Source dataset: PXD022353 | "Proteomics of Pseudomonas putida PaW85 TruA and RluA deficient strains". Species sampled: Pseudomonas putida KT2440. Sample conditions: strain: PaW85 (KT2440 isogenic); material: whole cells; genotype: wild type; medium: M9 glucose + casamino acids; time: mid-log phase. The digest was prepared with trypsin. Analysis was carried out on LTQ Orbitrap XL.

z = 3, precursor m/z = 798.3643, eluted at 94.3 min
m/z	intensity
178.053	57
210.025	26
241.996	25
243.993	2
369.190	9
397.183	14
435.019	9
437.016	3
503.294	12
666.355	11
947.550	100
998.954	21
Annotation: y19++ (998.954), b4 (397.183), y5 (503.294), y6 (666.355), a4 (369.190)
Proposed peptide: TSAHPSKPNDGGDSDNFYGLTGR
Match confidence: 0.60